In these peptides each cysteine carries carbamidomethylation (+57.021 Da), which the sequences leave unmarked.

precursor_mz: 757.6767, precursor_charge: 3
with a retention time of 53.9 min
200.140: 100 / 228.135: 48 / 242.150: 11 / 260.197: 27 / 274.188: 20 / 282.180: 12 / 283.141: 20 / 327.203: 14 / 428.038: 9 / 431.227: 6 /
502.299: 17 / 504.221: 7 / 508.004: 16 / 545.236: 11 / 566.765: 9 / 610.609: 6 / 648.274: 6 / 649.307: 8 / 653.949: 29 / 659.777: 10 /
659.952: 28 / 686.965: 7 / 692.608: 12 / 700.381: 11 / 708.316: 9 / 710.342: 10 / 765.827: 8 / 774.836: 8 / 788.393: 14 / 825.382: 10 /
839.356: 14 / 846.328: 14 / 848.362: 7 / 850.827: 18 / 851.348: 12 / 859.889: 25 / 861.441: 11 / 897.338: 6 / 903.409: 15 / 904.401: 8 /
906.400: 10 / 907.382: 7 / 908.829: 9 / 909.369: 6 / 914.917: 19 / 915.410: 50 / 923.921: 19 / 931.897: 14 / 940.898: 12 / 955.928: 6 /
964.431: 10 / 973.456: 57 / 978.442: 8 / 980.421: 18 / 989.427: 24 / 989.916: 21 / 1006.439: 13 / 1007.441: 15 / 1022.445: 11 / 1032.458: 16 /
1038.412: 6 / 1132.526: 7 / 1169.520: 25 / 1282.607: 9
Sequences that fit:
* NIVQS(ph)TEHLHEDNGDVEVR, probability 95%
Molecular formula: C90H144N29O38P; Theoretical neutral mass: 2269.9965 Da; Mass error: +5.2 ppm; Matched intensity: 40%; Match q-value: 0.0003; Taxon: Homo sapiens; Observed mass: 2270.008 Da
Annotation:
274.188,y2
502.299,y4
788.393,y7
903.409,y8
1032.458,y9
1169.520,y10
1282.607,y11
710.342,y12 2+
825.382,y14 2+
1022.445,y17 2+
228.135,b2
327.203,b3
859.889,y15-H3PO4 2+
923.921,y16-H3PO4 2+
973.456,y17-H3PO4 2+
200.140,a2

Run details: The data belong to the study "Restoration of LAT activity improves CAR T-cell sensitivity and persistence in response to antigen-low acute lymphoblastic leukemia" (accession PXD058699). Organism of origin: Homo sapiens. Experimental condition: strain: Jurkat (CD22BBz CAR clone) co-incubated with NALM6; material: cells; time: 15 min co-incubation; extract: phosphopeptides (TiO2 and Fe-NTA enrichment); fraction: high pH fraction 6. The digesting enzyme was trypsin. Note that the data were acquired on Q Exactive HF-X with HCD fragmentation.